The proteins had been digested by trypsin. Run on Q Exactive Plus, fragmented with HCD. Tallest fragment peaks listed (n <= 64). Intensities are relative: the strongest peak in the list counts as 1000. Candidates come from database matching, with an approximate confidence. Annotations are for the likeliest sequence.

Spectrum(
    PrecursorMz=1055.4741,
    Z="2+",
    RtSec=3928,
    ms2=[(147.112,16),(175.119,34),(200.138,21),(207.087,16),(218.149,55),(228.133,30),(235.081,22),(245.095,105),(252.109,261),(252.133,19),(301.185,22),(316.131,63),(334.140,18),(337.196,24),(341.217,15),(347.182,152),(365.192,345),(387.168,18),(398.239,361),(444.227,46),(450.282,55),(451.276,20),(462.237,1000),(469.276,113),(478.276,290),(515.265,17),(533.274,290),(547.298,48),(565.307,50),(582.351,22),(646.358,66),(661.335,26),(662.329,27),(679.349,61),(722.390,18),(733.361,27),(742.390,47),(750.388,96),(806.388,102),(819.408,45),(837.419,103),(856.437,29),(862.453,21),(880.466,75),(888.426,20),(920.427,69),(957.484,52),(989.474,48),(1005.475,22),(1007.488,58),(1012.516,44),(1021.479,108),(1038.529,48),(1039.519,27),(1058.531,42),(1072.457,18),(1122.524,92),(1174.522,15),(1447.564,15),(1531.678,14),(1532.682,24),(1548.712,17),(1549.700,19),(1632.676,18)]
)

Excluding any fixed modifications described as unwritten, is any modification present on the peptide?
Yes, as follows: trioxidation on C9, carbamidomethylation on C13 and oxidation on P16.

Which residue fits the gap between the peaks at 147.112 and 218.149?
The match is alanine (A): gap 71.037, residue mass 71.037.

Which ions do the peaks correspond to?
y1 +K 147.112, y2 +A 218.149, y4 +P(+15.99)M 462.237, y5 +A 533.274, y6 +L 646.358, y7 +C(+57.02) 806.388, y8 +N 920.427, y9 +T 1021.479, y10 +T 1122.524, y15 1632.676, b2 +HN 252.109, b3 +I 365.192, b4 +I 478.276, b5 +S 565.307, b6 +N 679.349, b7 +A 750.388, b8 +S 837.419, y2-H2O 200.138, y4-H2O 444.227, b2-NH3 235.081, b3-H2O 347.182, b5-H2O 547.298, b6-H2O 661.335, b6-NH3 662.329, b7-NH3 733.361, b8-H2O 819.408, b13-NH3 1447.564, a3 337.196, a4 450.282, a7 722.390, NI internal 228.133, P(+15.99)M internal 245.095, AP(+15.99)M internal 316.131, NII internal 341.217, AP(+15.99)MA internal 387.168

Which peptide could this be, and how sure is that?
HNIISNASC(+47.98)TTNC(+57.02)LAP(+15.99)MAK
Posterior probability: 85%
Competing matches: none of these, probability 15%

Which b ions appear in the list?
b2, b3, b4, b5, b6, b7 and b8.

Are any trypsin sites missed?
No site was missed.